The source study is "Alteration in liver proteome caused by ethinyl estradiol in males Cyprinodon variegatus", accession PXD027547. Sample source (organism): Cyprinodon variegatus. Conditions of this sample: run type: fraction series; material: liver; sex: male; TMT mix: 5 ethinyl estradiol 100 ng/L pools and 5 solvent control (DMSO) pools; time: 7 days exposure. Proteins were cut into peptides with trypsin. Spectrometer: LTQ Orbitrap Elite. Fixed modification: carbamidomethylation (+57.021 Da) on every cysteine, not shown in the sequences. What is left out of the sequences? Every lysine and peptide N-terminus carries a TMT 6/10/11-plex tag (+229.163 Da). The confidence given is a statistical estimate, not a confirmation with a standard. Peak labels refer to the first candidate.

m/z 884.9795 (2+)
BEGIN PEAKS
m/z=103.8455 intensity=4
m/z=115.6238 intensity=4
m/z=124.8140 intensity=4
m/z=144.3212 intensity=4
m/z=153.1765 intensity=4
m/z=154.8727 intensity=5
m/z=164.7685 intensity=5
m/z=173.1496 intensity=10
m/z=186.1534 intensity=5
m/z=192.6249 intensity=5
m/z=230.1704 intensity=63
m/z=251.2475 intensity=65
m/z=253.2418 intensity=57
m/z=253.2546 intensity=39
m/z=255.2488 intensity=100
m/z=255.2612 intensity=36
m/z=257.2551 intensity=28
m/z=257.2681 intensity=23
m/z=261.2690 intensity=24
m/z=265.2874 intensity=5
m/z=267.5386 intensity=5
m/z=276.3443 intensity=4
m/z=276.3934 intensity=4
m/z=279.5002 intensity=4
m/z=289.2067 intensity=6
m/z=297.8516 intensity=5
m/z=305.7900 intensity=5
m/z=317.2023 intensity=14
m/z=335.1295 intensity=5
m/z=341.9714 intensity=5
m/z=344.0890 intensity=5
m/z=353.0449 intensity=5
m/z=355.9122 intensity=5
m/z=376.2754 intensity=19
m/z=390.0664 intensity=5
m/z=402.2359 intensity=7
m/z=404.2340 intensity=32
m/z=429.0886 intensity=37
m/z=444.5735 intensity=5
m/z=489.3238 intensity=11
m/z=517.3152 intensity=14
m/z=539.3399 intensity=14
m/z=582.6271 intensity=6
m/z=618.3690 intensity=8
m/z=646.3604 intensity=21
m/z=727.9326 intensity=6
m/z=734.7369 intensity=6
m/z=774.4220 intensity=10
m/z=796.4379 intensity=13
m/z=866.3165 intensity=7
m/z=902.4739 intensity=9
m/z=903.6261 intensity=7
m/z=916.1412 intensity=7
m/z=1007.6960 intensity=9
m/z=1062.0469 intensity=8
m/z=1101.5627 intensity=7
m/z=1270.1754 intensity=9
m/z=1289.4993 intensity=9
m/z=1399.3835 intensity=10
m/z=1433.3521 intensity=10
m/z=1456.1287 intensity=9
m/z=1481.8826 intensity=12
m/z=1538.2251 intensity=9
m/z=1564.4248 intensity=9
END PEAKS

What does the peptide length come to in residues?
A total of 11 residues.

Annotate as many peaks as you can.
376.2754 (y1) | 539.3399 (y2) | 796.4379 (y4) | 317.2023 (b1) | 404.2340 (b2) | 517.3152 (b3) | 646.3604 (b4) | 774.4220 (b5) | 902.4739 (b6) | 1101.5627 (b8) | 289.2067 (a1) | 489.3238 (a3) | 618.3690 (a4) | 230.1704 (whole tag)

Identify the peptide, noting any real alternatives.
SSIEQQAQEYK
Match confidence: secure

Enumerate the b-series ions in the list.
b1, b2, b3, b4, b5, b6 and b8.

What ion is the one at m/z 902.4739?
m/z 902.4739 is labelled b6, which refers to the first 6 residues (SSIEQQ), charge 1+.

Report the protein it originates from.
Si:ch211-156l18.7 (A0A3Q2G216), residues 361 to 371 (not unique: other genes encoding it, 2).